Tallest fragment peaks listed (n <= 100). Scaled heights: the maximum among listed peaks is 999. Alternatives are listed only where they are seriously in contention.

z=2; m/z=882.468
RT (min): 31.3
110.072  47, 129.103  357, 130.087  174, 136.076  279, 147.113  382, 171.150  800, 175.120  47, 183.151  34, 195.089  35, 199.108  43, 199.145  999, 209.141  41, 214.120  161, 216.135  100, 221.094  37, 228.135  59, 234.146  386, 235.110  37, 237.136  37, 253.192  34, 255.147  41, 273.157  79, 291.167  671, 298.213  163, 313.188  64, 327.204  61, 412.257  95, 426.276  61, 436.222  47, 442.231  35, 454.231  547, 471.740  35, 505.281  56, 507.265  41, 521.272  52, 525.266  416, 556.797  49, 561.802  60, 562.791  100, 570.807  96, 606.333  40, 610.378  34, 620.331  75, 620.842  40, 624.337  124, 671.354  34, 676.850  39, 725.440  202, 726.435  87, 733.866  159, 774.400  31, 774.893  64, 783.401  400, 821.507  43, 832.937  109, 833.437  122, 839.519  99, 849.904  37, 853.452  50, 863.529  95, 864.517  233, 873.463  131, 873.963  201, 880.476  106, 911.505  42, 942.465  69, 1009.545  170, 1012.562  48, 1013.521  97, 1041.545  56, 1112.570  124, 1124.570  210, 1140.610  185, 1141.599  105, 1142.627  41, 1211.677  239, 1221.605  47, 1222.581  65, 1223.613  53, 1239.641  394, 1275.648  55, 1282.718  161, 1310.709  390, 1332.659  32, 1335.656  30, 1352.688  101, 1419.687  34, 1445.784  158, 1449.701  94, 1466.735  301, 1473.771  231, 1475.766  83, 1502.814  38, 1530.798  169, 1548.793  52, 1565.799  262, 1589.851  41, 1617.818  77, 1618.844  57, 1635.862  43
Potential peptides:
- VVVNLDDRTQVAYGSK (99%)
Calculated mass: 1762.9214 Da
Precursor neutral mass: 1762.921 Da
Residues the ladder does not order: L5-D6, T9-Q10
Fragment ions: 129.103: y1-18, 130.087: y1-17, 136.076: Imm-Y, 147.113: y1, 171.150: a2, 199.145: b2, 214.120: internal VN, 216.135: y2-18, 221.094: internal YG, 228.135: internal NL, 234.146: y2, 235.110: internal AY, 273.157: y3-18, 291.167: y3, 298.213: b3, 313.188: internal VVN, 327.204: internal VNL, 412.257: b4, 426.276: internal VVNL, 436.222: y4-18, 442.231: internal VNLD, 454.231: y4, 505.281: y9^2, 525.266: y5, 561.802: b10-18^2, 562.791: y10^2, 570.807: b10^2, 606.333: y6-18, 624.337: y6, 676.850: y12^2, 733.866: y13^2, 774.400: y14-18^2, 774.893: y14-17^2, 783.401: y14^2, 832.937: y15^2, 833.437: y15^2 isotope, 853.452: y8, 873.463: precursor-18^2, 873.963: precursor-17^2, 911.505: b8, 1009.545: y9, 1124.570: y10, 1140.610: b10, 1222.581: y11-17, 1282.718: a12, 1310.709: b12, 1335.656: y12-17, 1352.688: y12, 1445.784: a13, 1449.701: y13-17, 1466.735: y13, 1473.771: b13, 1530.798: b14, 1565.799: y14, 1617.818: b15

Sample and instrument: Enzymatic digestion was performed using trypsin. Peptides were fragmented with HCD.